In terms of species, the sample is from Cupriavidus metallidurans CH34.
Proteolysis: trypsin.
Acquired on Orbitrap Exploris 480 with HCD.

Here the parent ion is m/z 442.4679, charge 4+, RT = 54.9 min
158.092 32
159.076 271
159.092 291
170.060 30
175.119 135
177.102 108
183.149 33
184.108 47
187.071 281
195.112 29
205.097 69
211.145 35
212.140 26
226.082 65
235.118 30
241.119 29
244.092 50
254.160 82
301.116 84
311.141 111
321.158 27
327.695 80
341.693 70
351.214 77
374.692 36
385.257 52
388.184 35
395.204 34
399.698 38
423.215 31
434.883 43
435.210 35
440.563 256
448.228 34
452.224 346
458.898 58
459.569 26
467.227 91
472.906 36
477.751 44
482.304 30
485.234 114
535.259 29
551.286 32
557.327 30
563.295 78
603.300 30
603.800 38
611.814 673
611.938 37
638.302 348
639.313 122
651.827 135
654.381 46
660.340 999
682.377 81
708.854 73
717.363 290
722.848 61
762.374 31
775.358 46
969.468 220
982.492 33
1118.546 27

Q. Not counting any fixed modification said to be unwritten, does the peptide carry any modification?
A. No, nothing to report.

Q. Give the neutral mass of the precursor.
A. In daltons, 1765.842, from (m/z − 1.00728) × 4.

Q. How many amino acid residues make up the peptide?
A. 15 residues in total.

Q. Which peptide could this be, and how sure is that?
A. FGENPPRPPHWGGYR, probability 0.99

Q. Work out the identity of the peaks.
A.
y11²⁺	660.34
y10²⁺	611.81
y5	638.30
y4	452.22
W immonium	159.09
y12²⁺	717.36
internal GE	187.07
internal GE-CO	159.08
y11³⁺	440.56
y8	969.47
y1	175.12
y11-NH3²⁺	651.83
y8²⁺	485.23
y5-NH3²⁺	311.14
a2	177.10
internal GEN	301.12
internal PR	254.16
internal PPRPPH	682.38
y9²⁺	563.30
internal PPR	351.21
y12-NH3²⁺	708.85
b2	205.10
internal EN-H2O	226.08
internal EN	244.09
y6	775.36
b7²⁺	399.70
y10-NH3²⁺+i	603.80
y6²⁺	388.18
b8²⁺	448.23
y3	395.20
y1-NH3	158.09
internal PH	235.12
y10-NH3²⁺	603.30
internal PP	195.11
y2-NH3	321.16

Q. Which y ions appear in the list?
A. y1, y3, y4, y5, y6, y8, y9, y10, y11 and y12.

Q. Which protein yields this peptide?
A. Pyridoxine/pyridoxamine 5'-phosphate oxidase (pdxH, Q1LK07), residues 161 to 175.